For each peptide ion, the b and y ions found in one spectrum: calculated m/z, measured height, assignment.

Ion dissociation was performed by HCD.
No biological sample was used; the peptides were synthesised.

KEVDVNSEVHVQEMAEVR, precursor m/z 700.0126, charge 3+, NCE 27
258.145 16 b2
274.187 60 y2
357.213 19 b3
472.240 22 b4
474.267 10 y4
481.242 9 y8²⁺
549.772 40 y9²⁺
569.280 72 b10²⁺
571.309 16 b5
599.306 36 y10²⁺
605.308 26 y5
618.815 28 b11²⁺
682.844 16 b12²⁺
707.343 19 y12²⁺
734.350 28 y6
747.365 24 b13²⁺
764.365 47 y13²⁺
812.885 14 b14²⁺
813.899 31 y14²⁺
848.404 10 b15²⁺
862.409 71 y7
871.412 76 y15²⁺
901.426 28 b8
912.925 29 b16²⁺
920.947 100 y16²⁺
961.477 50 y8
962.459 17 b17²⁺
985.468 78 y17²⁺
1000.495 28 b9
1098.536 22 y9

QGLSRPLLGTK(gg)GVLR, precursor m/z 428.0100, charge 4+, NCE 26
175.119 9 y1
288.203 22 y2
299.171 2 b3
343.719 12 y5²⁺
376.724 2 b7²⁺
387.271 15 y3
394.243 19 y6²⁺
422.754 16 y7²⁺
441.945 5 y11³⁺
444.293 100 y4
470.956 10 y12³⁺
479.296 12 y8²⁺
508.651 5 y13³⁺
512.301 20 b10²⁺
527.658 7 y14³⁺
584.364 6 y10²⁺
686.431 9 y5
705.931 3 y12²⁺
787.478 3 y6
844.500 8 y7
1023.595 3 b10

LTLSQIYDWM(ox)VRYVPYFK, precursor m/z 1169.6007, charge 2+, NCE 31
147.113 9 y1
215.139 13 b2
294.181 33 y2
415.255 6 b4
457.245 6 y3
543.314 13 b5
554.297 100 y4
653.366 7 y5
656.398 10 b6
934.488 5 b8
962.477 5 y14²⁺
972.530 9 y7
1005.993 8 y15²⁺
1062.535 5 y16²⁺
1071.599 5 y8
1218.634 7 y9
1404.713 12 y10
1519.740 10 y11
1682.804 17 y12
1784.904 20 b14
1795.888 8 y13

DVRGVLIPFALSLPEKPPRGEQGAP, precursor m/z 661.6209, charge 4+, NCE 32
116.071 97 y1
187.108 9 y2
215.103 4 b2
244.129 2 y3
320.692 3 b6²⁺
371.204 1 b3
377.235 3 b7²⁺
425.761 13 b8²⁺
454.733 2 y9²⁺
499.295 8 b9²⁺
518.780 6 y10²⁺
527.294 100 b5
534.814 16 b10²⁺
591.356 4 b11²⁺
631.007 5 y18³⁺
631.828 18 y12²⁺
634.872 5 b12²⁺
640.378 53 b6
688.370 5 y13²⁺
731.886 10 y14²⁺
753.462 67 b7
788.428 7 y15²⁺
810.460 2 y23³⁺
819.792 10 b23³⁺
823.947 14 y16²⁺
843.471 15 b24³⁺
897.481 8 y17²⁺
908.458 14 y9
946.007 16 y18²⁺
997.583 5 b9
1036.553 2 y10
1068.620 9 b10
1262.649 7 y12
1381.820 2 b13

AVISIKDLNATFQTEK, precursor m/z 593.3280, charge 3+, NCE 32
147.113 19 y1
171.113 100 b2
284.197 11 b3
326.669 4 y5²⁺
371.229 6 b4
377.203 40 y3
477.785 1 b9²⁺
505.262 22 y4
647.836 63 y11²⁺
652.330 52 y5
704.378 22 y12²⁺
727.435 8 b7
747.894 55 y13²⁺
753.378 47 y6
804.436 65 y14²⁺
824.415 31 y7
840.519 6 b8
938.458 28 y8
954.562 5 b9
1025.599 2 b10
1051.542 16 y9
1166.569 38 y10
1294.664 13 y11
1407.748 2 y12

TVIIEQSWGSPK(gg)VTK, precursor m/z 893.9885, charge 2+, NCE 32
147.113 9 y1
201.123 100 b2
248.160 15 y2
314.207 81 b3
347.229 8 y3
427.292 13 b4
556.334 7 b5
589.367 4 y4
684.393 4 b6
686.420 80 y5
771.425 4 b7
773.452 21 y6
830.473 63 y7
957.504 3 b8
1016.552 37 y8
1103.584 46 y9
1231.643 15 y10
1360.686 30 y11
1473.770 11 y12
1586.854 3 y13

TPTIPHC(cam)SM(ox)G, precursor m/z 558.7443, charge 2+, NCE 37
199.108 47 b2
223.075 13 y2
300.155 15 b3
310.107 6 y3
404.195 1 b7²⁺
413.239 3 b4
447.711 3 b8²⁺
470.137 20 y4
508.220 9 y9²⁺
607.196 23 y5
647.351 2 b6
704.249 100 y6
817.333 12 y7
918.381 12 y8
1015.434 2 y9

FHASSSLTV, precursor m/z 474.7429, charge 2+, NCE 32
110.071 15 imm. H
118.086 74 y1
219.134 100 y2
285.135 77 b2
356.172 34 b3
416.203 10 b8²⁺
443.204 14 b4
530.236 10 b5
617.268 37 b6
730.352 44 b7
831.400 13 b8

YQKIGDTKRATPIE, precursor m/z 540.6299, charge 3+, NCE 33
148.060 100 y1
261.145 6 y2
292.129 51 b2
353.182 8 b6²⁺
358.197 15 y3
420.224 10 b3
458.267 24 y8²⁺
533.308 18 b4
544.291 8 y10²⁺
581.322 6 b10²⁺
590.330 12 b5
600.833 15 y11²⁺
631.846 35 b11²⁺
664.880 54 y12²⁺
680.373 13 b12²⁺
686.383 4 y6
705.357 30 b6
728.910 7 y13²⁺
736.915 38 b13²⁺
915.526 2 y8
1087.574 8 y10
1200.658 3 y11
1262.685 2 b11

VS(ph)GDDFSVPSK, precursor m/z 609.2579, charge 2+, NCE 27
147.113 14 y1
234.145 5 y2
267.074 7 b2
331.198 100 y3
430.266 9 y4
517.298 11 y5
664.366 10 y6
779.393 10 y7
894.420 5 y8
951.442 15 y9
1118.440 13 y10

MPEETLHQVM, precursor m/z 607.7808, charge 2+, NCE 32
150.058 31 y1
229.101 12 b2
249.127 19 y2
358.143 22 b3
377.185 11 y3
419.692 23 b7²⁺
483.721 88 b8²⁺
487.186 6 b4
514.244 41 y4
533.255 20 b9²⁺
542.261 100 y9²⁺
588.233 5 b5
627.328 12 y5
701.317 12 b6
728.376 16 y6
838.376 47 b7
857.419 27 y7
966.435 14 b8
986.461 36 y8
1065.503 6 b9
1083.514 50 y9